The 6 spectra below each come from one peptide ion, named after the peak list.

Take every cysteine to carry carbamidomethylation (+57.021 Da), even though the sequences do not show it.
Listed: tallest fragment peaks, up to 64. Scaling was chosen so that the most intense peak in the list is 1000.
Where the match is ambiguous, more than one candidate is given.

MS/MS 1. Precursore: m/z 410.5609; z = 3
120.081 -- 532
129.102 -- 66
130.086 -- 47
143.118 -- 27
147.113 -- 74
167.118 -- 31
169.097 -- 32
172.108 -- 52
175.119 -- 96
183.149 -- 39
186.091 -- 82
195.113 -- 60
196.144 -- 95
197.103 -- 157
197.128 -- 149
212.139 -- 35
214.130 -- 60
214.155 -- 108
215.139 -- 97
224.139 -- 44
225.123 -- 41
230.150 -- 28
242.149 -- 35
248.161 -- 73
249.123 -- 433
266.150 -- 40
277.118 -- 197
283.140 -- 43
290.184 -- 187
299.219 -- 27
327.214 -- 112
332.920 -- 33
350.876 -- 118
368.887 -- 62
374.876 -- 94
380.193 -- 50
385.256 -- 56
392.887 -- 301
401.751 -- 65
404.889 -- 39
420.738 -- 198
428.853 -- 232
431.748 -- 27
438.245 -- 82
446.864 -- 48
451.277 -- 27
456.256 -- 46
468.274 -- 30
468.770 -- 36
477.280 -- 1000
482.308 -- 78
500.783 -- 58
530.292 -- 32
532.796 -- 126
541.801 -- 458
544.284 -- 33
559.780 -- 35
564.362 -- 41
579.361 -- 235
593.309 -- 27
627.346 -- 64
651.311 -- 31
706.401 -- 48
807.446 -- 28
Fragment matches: 147.113 is y1 | 248.161 is y2 | 530.292 is y5 | 627.346 is y6 | 420.738 is y8^2+ | 477.280 is y9^2+ | 541.801 is y10^2+ | 277.118 is b2 | 129.102 is y1-18 | 130.086 is y1-17 | 230.150 is y2-18 | 468.274 is y9-18^2+ | 468.770 is y9-17^2+ | 532.796 is y10-18^2+ | 249.123 is a2 | 167.118 is int. PP-28 | 169.097 is int. PA | 195.113 is int. PP | 214.130 is int. GR | 266.150 is int. PPA | 283.140 is int. PAN | 327.214 is int. LGR | 380.193 is int. PPAN | 456.256 is int. ELGR | 120.081 is imm(F)
Peptide call: FELGRPPANTK 99%

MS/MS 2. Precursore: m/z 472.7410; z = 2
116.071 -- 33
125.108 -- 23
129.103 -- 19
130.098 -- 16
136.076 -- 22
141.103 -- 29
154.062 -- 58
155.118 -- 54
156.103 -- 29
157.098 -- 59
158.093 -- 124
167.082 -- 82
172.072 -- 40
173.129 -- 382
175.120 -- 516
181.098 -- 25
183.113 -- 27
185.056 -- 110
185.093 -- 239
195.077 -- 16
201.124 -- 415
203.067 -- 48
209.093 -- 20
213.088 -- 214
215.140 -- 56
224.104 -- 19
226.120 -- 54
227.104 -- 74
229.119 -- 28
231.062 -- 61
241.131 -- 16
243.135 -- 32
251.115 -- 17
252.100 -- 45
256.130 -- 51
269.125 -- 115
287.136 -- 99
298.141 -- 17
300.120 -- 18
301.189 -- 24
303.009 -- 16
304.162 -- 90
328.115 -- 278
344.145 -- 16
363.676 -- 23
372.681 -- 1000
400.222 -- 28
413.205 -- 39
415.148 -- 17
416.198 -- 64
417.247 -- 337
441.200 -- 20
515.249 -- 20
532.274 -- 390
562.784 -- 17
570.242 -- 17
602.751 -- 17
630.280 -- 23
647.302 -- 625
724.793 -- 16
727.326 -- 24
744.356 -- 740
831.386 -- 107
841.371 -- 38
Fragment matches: 175.120 is y1 | 304.162 is y2 | 417.247 is y3 | 532.274 is y4 | 647.302 is y5 | 744.356 is y6 | 372.681 is y6^2+ | 831.386 is y7 | 416.198 is y7^2+ | 201.124 is b2 | 413.205 is b4 | 158.093 is y1-17 | 287.136 is y2-17 | 400.222 is y3-17 | 515.249 is y4-17 | 630.280 is y5-17 | 727.326 is y6-17 | 363.676 is y6-18^2+ | 183.113 is b2-18 | 173.129 is a2 | 157.098 is int. SP-28 | 167.082 is int. SP-18 | 185.093 is int. SP | 203.067 is int. DD-28 | 213.088 is int. PD | 215.140 is int. IE-28 | 229.119 is int. DI | 231.062 is int. DD | 243.135 is int. IE | 300.120 is int. SPD | 328.115 is int. PDD | 344.145 is int. DDI | 415.148 is int. SPDD | 441.200 is int. PDDI | 570.242 is int. PDDIE
Peptide call: LSPDDIER 99%

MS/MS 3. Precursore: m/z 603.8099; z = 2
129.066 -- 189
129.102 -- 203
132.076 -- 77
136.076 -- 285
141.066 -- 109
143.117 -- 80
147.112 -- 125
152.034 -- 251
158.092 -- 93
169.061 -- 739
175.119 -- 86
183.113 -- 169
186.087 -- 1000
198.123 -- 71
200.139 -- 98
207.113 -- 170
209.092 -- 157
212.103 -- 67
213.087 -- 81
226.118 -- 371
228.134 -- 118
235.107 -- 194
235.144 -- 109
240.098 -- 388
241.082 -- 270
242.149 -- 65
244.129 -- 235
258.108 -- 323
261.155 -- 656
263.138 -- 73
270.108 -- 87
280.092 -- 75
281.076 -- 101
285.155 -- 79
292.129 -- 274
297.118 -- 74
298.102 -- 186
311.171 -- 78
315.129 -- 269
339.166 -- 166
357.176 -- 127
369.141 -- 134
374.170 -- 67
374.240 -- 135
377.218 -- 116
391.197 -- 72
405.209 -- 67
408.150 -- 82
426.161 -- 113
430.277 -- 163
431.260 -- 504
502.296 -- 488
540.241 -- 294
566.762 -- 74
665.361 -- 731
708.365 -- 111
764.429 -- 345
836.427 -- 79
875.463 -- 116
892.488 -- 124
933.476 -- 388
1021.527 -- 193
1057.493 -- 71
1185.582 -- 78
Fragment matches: 147.112 is y1 | 261.155 is y2 | 374.240 is y3 | 431.260 is y4 | 502.296 is y5 | 665.361 is y6 | 764.429 is y7 | 892.488 is y8 | 1021.527 is y9 | 186.087 is b2 | 315.129 is b3 | 129.102 is y1-18 | 244.129 is y2-17 | 875.463 is y8-17 | 169.061 is b2-17 | 297.118 is b3-18 | 298.102 is b3-17 | 426.161 is b4-17 | 158.092 is a2 | 129.066 is int. AG | 200.139 is int. QV-28 | 207.113 is int. YA-28 | 228.134 is int. QV | 235.107 is int. YA | 235.144 is int. VY-28 | 240.098 is int. QE-18 | 242.149 is int. AGL | 258.108 is int. QE | 263.138 is int. VY | 285.155 is int. GLN | 292.129 is int. YAG | 339.166 is int. EQV-18 | 357.176 is int. EQV | 391.197 is int. QVY | 405.209 is int. YAGL | 136.076 is imm(Y)
Peptide call: GQEQVYAGLNK 99%

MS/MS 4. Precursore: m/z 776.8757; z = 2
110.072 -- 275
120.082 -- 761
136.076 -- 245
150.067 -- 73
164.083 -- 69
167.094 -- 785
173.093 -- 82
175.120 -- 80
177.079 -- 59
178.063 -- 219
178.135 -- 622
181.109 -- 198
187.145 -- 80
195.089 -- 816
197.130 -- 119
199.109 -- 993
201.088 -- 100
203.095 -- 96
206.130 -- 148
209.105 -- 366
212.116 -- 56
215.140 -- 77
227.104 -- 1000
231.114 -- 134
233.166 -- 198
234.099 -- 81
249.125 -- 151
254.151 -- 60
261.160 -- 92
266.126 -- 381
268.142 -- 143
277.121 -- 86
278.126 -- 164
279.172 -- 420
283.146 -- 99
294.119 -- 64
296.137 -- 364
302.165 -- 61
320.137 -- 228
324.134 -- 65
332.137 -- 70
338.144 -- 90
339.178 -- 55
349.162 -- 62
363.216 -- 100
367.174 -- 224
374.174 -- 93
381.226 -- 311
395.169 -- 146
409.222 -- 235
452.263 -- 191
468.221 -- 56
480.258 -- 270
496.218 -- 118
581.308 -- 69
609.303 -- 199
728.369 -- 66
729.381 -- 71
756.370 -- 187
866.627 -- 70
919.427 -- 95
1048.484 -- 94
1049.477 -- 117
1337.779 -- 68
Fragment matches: 279.172 is y2 | 215.140 is b2 | 409.222 is b4 | 480.258 is b5 | 609.303 is b6 | 756.370 is b7 | 919.427 is b8 | 1048.484 is b9 | 261.160 is y2-18 | 197.130 is b2-18 | 254.151 is b3-18 | 187.145 is a2 | 381.226 is a4 | 452.263 is a5 | 581.308 is a6 | 266.126 is int. GHA | 278.126 is int. TGH-18 | 296.137 is int. TGH | 367.174 is int. TGHA | 374.174 is int. PEF | 395.169 is int. GHAE | 110.072 is imm(H) | 120.082 is imm(F) | 136.076 is imm(Y)
Peptide call: LTGHAEFYEPEFL 99%

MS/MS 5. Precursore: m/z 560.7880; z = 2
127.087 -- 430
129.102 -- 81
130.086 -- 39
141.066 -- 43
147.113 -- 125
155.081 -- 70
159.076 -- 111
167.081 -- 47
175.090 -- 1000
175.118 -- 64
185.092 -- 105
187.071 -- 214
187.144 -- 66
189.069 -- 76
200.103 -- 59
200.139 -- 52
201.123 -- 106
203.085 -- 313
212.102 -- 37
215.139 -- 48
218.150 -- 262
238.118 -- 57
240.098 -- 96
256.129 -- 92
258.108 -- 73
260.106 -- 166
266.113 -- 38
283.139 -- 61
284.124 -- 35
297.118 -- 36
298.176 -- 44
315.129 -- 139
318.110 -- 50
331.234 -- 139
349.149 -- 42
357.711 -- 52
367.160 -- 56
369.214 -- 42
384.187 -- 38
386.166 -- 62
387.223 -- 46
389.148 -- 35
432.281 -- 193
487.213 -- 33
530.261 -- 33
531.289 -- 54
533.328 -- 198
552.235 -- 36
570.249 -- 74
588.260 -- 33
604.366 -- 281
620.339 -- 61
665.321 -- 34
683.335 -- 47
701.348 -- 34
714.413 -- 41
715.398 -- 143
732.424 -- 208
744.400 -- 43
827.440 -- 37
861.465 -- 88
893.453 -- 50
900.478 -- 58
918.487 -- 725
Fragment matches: 147.113 is y1 | 218.150 is y2 | 331.234 is y3 | 432.281 is y4 | 533.328 is y5 | 604.366 is y6 | 732.424 is y7 | 861.465 is y8 | 918.487 is y9 | 203.085 is b2 | 260.106 is b3 | 389.148 is b4 | 129.102 is y1-18 | 130.086 is y1-17 | 200.139 is y2-18 | 201.123 is y2-17 | 714.413 is y7-18 | 715.398 is y7-17 | 357.711 is y7-18^2+ | 900.478 is y9-18 | 175.090 is a2 | 159.076 is int. GE-28 | 187.071 is int. GE | 187.144 is int. TL-28 | 189.069 is int. MG | 200.103 is int. QA | 215.139 is int. TL | 240.098 is int. EQ-18 | 258.108 is int. EQ | 297.118 is int. GEQ-18 | 315.129 is int. GEQ | 318.110 is int. MGE | 386.166 is int. GEQA | 387.223 is int. ATTL
Peptide call: AMGEQATTLAK 99%

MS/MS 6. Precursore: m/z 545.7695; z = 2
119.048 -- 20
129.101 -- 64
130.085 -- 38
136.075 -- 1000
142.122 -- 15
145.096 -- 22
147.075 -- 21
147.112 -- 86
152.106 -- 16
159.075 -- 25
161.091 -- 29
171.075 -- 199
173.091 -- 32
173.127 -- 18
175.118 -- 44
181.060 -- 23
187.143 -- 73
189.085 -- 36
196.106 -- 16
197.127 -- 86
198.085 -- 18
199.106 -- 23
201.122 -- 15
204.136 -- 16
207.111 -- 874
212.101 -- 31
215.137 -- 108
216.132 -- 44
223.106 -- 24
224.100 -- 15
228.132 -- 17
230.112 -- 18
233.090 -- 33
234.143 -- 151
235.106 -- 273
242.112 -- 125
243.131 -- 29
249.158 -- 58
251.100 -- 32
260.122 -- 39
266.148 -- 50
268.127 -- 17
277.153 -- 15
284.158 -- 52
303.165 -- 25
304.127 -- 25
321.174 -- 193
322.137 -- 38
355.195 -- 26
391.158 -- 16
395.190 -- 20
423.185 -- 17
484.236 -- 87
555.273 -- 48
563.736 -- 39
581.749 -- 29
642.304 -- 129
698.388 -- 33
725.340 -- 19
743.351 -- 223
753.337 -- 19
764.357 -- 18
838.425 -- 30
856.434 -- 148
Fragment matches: 147.112 is y1 | 234.143 is y2 | 321.174 is y3 | 484.236 is y4 | 555.273 is y5 | 642.304 is y6 | 743.351 is y7 | 856.434 is y8 | 235.106 is b2 | 129.101 is y1-18 | 130.085 is y1-17 | 216.132 is y2-18 | 303.165 is y3-18 | 725.340 is y7-18 | 838.425 is y8-18 | 207.111 is a2 | 159.075 is int. SA | 161.091 is int. TS-28 | 171.075 is int. TS-18 | 187.143 is int. LT-28 | 189.085 is int. TS | 197.127 is int. LT-18 | 215.137 is int. LT | 223.106 is int. YS-28 | 233.090 is int. YS-18 | 242.112 is int. TSA-18 | 249.158 is int. YL-28 | 251.100 is int. YS | 260.122 is int. TSA | 277.153 is int. YL | 304.127 is int. SAY-18 | 322.137 is int. SAY | 423.185 is int. TSAY | 136.075 is imm(Y)
Peptide call: AYLTSAYSSK 99%

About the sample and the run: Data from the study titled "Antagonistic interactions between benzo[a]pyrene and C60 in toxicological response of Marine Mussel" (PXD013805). The material is from Mytilus galloprovincialis. Digestion: trypsin. Acquired on LTQ Orbitrap Velos.